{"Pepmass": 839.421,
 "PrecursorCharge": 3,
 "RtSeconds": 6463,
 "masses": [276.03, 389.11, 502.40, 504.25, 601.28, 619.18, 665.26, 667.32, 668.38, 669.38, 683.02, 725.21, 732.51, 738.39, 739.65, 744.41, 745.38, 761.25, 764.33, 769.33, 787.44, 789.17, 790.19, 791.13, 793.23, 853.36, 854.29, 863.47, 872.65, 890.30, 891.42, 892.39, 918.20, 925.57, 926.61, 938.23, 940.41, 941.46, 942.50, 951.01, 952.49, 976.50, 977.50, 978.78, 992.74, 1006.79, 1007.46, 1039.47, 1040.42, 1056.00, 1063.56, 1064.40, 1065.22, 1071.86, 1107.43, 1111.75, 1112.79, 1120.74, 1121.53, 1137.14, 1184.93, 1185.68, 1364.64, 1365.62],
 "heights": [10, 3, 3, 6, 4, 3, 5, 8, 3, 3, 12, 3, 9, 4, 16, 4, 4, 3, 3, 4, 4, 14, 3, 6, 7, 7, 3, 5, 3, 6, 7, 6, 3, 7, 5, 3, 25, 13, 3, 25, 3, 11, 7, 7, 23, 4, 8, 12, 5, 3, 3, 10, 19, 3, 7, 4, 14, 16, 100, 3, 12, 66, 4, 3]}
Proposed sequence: MLLYKDVISGDELVSDAYDLKE (prob. 0.99)
Formula: C112H178N24O39S | Calculated monoisotopic mass: 2515.2404 Da | Cleavages seen: 14 of 21 | Protein match: Translationally-controlled tumor protein homolog (p23fy, Q10344) | Residues: 1-22
What each peak is: y2+ = 276.03, y4+ = 504.25, y5+ = 667.32, y6+ = 738.39, y7+ = 853.36, y8+ = 940.41, y9+ = 1039.47, b6+ = 764.33, b7+ = 863.47, b8+ = 976.50, b9+ = 1063.56, b12+ = 1364.64, b12++ = 683.02, b13++ = 739.65, b14++ = 789.17, b18++ = 1007.46, b19++ = 1064.40, b20++ = 1121.53, b21++ = 1184.93, y5+ M+1 = 668.38, y7+ M+1 = 854.29, y8+ M+1 = 941.46, b8+ M+1 = 977.50, y9+ M+1 = 1040.42, b12+ M+1 = 1365.62

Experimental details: The sample analysed here came from Schizosaccharomyces pombe OY26. Sample details: strain: oy26; material: whole cell lysate; extract: in-gel digest with GluC. Digest: Glu-C. Precursors were fragmented using CID; instrument: LTQ Orbitrap Elite. Expect fragment mass errors of up to 0.5 m/z.